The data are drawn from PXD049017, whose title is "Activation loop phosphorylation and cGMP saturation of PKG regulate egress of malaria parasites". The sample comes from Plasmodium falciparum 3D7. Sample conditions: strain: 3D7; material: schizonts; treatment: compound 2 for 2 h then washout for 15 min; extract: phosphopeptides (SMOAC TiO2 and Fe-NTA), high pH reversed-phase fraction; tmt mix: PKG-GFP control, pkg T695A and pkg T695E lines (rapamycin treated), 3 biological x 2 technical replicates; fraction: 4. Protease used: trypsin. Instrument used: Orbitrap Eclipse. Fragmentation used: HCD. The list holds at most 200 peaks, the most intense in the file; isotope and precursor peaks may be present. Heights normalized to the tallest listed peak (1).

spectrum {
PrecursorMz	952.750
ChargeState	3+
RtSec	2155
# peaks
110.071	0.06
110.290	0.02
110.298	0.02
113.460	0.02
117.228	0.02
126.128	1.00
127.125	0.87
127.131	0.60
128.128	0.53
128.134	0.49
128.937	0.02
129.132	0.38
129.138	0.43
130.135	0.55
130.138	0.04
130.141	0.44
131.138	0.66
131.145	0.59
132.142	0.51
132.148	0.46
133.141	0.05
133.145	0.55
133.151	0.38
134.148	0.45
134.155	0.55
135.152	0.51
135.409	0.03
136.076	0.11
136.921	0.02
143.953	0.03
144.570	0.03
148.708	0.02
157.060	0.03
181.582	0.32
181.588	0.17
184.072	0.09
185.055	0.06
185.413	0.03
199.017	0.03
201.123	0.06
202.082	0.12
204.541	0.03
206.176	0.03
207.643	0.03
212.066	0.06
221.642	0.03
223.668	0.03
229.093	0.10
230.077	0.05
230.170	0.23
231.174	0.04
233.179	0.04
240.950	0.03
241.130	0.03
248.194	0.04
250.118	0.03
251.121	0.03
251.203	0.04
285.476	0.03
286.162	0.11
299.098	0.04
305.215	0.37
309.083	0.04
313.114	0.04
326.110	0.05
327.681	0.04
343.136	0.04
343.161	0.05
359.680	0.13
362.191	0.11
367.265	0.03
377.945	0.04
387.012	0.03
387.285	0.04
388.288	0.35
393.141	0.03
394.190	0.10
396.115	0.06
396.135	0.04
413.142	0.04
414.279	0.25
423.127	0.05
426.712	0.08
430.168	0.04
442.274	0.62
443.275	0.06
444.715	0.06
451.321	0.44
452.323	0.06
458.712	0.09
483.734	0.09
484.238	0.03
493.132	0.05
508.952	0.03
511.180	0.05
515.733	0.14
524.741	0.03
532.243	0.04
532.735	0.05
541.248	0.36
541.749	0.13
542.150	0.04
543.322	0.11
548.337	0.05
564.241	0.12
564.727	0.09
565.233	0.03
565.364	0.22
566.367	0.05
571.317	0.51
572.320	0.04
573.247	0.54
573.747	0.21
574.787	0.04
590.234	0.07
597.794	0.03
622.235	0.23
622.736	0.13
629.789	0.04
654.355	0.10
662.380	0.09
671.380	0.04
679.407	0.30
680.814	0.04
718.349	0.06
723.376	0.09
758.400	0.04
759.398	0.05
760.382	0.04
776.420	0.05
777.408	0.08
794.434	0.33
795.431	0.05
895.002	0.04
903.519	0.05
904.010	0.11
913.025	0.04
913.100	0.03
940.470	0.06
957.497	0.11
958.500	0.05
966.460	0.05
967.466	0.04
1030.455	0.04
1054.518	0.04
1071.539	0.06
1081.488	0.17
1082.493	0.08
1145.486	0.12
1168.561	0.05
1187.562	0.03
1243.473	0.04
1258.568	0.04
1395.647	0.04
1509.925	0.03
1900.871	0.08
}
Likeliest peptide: [+304.2071]-HEM[+15.9949]S[+79.9663]ENDINSNNNYDNNK[+304.2071]
Conf.: very strong, 99%
Alternative assignments: none found
Modified residues: a TMTpro tag on the N-terminus, oxidation on M3, phosphorylation on S4 and a TMTpro tag on K18; Monoisotopic mass: 2855.2315 Da; Explained intensity: 77%; Backbone bonds with an ion: 11 of 17; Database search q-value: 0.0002; Species: Plasmodium falciparum; Measured neutral mass: 2855.228 Da
Interpreted peaks: 126.128 -> reporter ion | 127.125 -> reporter ion | 131.138 -> reporter ion | 442.274 -> b1 | 127.131 -> reporter ion | 131.145 -> reporter ion | 133.145 -> reporter ion | 130.135 -> reporter ion | 134.155 -> reporter ion | 573.247 -> b7-H3PO4^2 | 128.128 -> reporter ion | 571.317 -> b2 | 135.152 -> reporter ion | 132.142 -> reporter ion | 128.134 -> reporter ion | 132.148 -> reporter ion | 134.148 -> reporter ion | 130.141 -> reporter ion | 451.321 -> y1 | 129.138 -> reporter ion | 133.151 -> reporter ion | 129.132 -> reporter ion | 305.215 -> whole tag | 794.434 -> y4 | 679.407 -> y3 | 414.279 -> a1 | 622.235 -> b7^2 | 565.364 -> y2 | 573.747 -> b7-H3PO4^2 M+1 | 515.733 -> b6-H3PO4^2 | 359.680 -> b3^2 | 622.736 -> b7^2 M+1 | 1145.486 -> b7-H3PO4 | 202.082 -> int(NS) | 286.162 -> b2^2 | 957.497 -> y5 | 543.322 -> a2 | 136.076 -> Imm-Y | 654.355 -> b3-CH4SO | 229.093 -> int(NN) | 394.190 -> b4-H3PO4^2 | 564.727 -> b6^2 | 662.380 -> y3-NH3 | 458.712 -> b5-H3PO4^2 | 184.072 -> int(NS-H2O) | 777.408 -> y4-NH3 | 940.470 -> y5-NH3 | 1071.539 -> y6 | 110.071 -> Imm-H | 443.275 -> b1 M+1 | 452.323 -> y1 M+1 | 718.349 -> b3 | 548.337 -> y2-NH3 | 343.161 -> int(NDI) | 776.420 -> y4-H2O | 795.431 -> y4 M+1 | 566.367 -> y2 M+1 | 230.077 -> int(ND) | 1168.561 -> y7-NH3 | 958.500 -> y5 M+1 | 133.141 -> reporter ion | 629.789 -> b8-H3PO4^2 | 1030.455 -> b6-H3PO4 | 1054.518 -> y6-NH3 | 572.320 -> b2 M+1 | 1258.568 -> b8-H3PO4 | 430.168 -> int(NSNN) | 1243.473 -> b7 | 343.136 -> int(NNN) | 130.138 -> reporter ion | 565.233 -> b6^2 M+1 | 221.642 -> b1^2 | 393.141 -> int(NYD)